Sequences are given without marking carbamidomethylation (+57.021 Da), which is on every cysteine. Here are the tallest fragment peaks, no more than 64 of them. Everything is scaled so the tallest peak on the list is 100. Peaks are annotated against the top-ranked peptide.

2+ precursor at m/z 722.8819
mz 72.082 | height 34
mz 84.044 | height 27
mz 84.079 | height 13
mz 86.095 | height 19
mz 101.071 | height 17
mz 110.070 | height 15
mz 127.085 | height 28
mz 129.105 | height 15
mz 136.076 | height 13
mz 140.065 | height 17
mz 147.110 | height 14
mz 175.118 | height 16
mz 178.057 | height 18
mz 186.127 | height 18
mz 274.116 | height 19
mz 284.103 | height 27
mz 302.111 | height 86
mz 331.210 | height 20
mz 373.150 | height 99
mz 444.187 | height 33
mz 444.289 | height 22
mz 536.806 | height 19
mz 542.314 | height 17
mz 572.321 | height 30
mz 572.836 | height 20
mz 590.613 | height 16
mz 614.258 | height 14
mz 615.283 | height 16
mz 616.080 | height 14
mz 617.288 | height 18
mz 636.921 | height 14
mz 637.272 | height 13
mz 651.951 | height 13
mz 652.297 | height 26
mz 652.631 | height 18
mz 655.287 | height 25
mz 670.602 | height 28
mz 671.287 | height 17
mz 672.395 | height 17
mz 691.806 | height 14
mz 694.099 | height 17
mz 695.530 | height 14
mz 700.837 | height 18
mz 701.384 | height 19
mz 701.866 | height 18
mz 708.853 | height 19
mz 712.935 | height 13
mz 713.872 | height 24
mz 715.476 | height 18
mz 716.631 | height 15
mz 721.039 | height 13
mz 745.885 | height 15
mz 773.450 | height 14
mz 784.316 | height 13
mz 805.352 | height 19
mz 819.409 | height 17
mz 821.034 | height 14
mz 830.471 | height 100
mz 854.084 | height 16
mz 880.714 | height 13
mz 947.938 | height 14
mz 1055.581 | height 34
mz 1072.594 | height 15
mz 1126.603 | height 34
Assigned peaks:
| m/z | ion |
|---|---|
| 175.118 | y_1 +R |
| 331.210 | y_3 +GV |
| 444.289 | y_4 +L |
| 672.395 | y_6 +DL |
| 773.450 | y_7 +T |
| 830.471 | y_8 +G |
| 1072.594 | y_10 +AK[Carbamyl] |
| 536.806 | y_10++ |
| 572.321 | y_11++ +A |
| 302.111 | b_2 +DW |
| 373.150 | b_3 +A |
| 444.187 | b_4 +A |
| 615.283 | b_5 +K[Carbamyl] |
| 1055.581 | y_10-NH3 |
| 1126.603 | y_11-NH3 |
| 284.103 | b_2-H2O |
| 655.287 | b_6-NH3 |
| 274.116 | a_2 |
| 713.872 | precursor-H2O++ |
| 72.082 | immonium V |
| 86.095 | immonium L/I |
Call: DWAAK[Carbamyl]GTDLLGVR [0.90]
Modified residues: carbamylation on K5 | Theoretical neutral mass: 1443.7470 Da | Precursor mass error: +1.5 ppm | Share of listed intensity explained: 49% | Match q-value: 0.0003 | From protein: Aconitate hydratase (acnA, I3R1X8) | Organism: Haloferax mediterranei | Residues whose order the peaks leave open: D1-W2, D8-L9, G11-V12

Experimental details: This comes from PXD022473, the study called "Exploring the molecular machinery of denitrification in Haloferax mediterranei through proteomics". The sample analysed here came from Haloferax mediterranei ATCC 33500. Recorded for this sample: strain: R-4 (ATCC 33500); material: membrane fraction (detergent micelles); genotype: wild type; treatment: anaerobic with 50 mM nitrate (denitrifying); time: 6 days anaerobic incubation; medium: 20% salt water with 0.5% yeast extract; extract: Triton X-100 solubilised membrane proteins; method: reversed-phase peptide LC, positive ESI QTOF, Auto MS/MS. Digestion enzyme: trypsin. Frag. method: CID.